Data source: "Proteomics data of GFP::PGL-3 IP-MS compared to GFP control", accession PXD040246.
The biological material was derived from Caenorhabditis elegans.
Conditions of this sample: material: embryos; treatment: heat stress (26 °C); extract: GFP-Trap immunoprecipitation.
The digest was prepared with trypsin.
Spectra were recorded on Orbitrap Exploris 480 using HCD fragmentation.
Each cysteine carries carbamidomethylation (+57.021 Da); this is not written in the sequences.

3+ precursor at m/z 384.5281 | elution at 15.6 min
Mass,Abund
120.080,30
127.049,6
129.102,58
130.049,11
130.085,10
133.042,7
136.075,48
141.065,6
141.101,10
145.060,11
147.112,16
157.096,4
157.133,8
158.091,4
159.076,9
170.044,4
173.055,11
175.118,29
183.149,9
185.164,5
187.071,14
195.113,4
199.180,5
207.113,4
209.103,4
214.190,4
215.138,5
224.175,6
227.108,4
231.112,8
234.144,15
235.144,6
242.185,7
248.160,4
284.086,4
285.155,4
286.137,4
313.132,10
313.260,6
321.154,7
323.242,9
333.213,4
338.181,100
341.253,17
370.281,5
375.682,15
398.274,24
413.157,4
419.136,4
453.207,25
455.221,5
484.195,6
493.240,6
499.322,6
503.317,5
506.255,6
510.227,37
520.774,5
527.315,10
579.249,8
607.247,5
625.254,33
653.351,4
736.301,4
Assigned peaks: y1+ = 175.118, y2+ = 338.181, y3+ = 453.207, y3++ = 227.108, y4+ = 510.227, y5+ = 625.254, y5++ = 313.132, b2+ = 242.185, b3+ = 341.253, b4+ = 398.274, b5+ = 527.315, y1-NH3+ = 158.091, y2-NH3+ = 321.154, y5-H2O+ = 607.247, b2-H2O+ = 224.175, b3-H2O+ = 323.242, a2+ = 214.190, a3+ = 313.260, a4+ = 370.281, a5+ = 499.322, internal-VG-CO = 129.102, internal-N[Deamidated]G-CO = 145.060, internal-VG = 157.096, internal-GE-CO = 159.076, internal-N[Deamidated]G = 173.055, internal-GE = 187.071, internal-VGE = 286.137, Imm-Y = 136.075
Matches: {"KLVGEN[Deamidated]GDYR": "99%"}
Mods: deamidation on N6 | Monoisotopic mass: 1150.5619 Da | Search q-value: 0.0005 | Protein: Probable replication factor A 73 kDa subunit (rpa-1, Q19537) | Protein positions: 526-535 | Precursor neutral mass: 1150.562 Da